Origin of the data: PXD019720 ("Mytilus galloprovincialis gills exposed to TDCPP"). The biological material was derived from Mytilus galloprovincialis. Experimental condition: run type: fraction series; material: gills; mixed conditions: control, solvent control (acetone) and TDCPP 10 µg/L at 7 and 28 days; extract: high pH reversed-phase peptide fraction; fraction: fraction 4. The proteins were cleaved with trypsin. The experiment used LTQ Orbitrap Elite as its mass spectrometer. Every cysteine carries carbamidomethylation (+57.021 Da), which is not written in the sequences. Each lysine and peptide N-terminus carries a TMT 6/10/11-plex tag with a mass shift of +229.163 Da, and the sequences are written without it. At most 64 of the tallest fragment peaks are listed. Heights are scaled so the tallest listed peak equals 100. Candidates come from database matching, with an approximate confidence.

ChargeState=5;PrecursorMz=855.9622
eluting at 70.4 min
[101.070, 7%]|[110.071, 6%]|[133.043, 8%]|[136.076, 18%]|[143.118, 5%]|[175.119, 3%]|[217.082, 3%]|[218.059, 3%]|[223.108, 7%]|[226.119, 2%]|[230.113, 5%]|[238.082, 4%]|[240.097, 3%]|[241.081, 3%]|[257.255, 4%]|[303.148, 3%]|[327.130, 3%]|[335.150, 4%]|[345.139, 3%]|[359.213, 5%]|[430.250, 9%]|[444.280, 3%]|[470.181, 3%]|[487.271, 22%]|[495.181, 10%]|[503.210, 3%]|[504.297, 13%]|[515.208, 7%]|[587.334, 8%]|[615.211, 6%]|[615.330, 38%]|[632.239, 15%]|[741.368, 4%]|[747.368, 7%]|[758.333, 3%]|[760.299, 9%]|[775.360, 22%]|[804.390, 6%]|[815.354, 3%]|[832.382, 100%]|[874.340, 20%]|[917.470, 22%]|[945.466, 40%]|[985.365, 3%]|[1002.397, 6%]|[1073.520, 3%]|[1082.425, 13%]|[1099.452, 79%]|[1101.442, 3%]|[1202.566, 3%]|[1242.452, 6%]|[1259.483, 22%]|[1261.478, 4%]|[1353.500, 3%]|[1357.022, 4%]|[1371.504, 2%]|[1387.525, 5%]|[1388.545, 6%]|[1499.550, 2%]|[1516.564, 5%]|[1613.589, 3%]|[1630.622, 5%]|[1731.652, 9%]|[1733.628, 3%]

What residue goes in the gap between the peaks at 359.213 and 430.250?
Delta = 71.037; match: alanine (A) (residue mass 71.037).

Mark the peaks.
[(175.119, "y(1)"), (335.150, "y(2)"), (495.181, "y(3)"), (632.239, "y(4)"), (760.299, "y(5)"), (874.340, "y(6)"), (1002.397, "y(7)"), (1099.452, "y(8)"), (1259.483, "y(9)"), (1630.622, "y(12)"), (359.213, "b(1)"), (430.250, "b(2)"), (487.271, "b(3)"), (615.330, "b(4)"), (775.360, "b(5)"), (832.382, "b(6)"), (945.466, "b(7)"), (1073.520, "b(8)"), (1202.566, "b(9)"), (615.211, "y(4)-NH3"), (985.365, "y(7)-NH3"), (1082.425, "y(8)-NH3"), (1242.452, "y(9)-NH3"), (1499.550, "y(11)-NH3"), (1613.589, "y(12)-NH3"), (758.333, "b(5)-NH3"), (815.354, "b(6)-NH3"), (587.334, "a(4)"), (747.368, "a(5)"), (804.390, "a(6)"), (917.470, "a(7)"), (217.082, "internal ES"), (218.059, "internal CG"), (226.119, "internal PQ"), (327.130, "internal QES-H2O"), (345.139, "internal QES"), (470.181, "internal TCAH"), (101.070, "imm Q"), (110.071, "imm H"), (133.043, "imm C(cam)"), (136.076, "imm Y")]

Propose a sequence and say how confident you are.
EAGQCGIQESYLTCAHVNHCTNEQCPQNQHCCR
P(correct): 0.99

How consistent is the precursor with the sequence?
The computed m/z is 855.9636; the error is therefore -1.7 ppm.

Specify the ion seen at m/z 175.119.
It is y(1) at m/z 175.119: the last residue (R), charge 1+.

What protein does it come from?
Antistasin-like domain-containing protein (MGAL_10B069366, A0A8B6BW56), residues 49 to 81.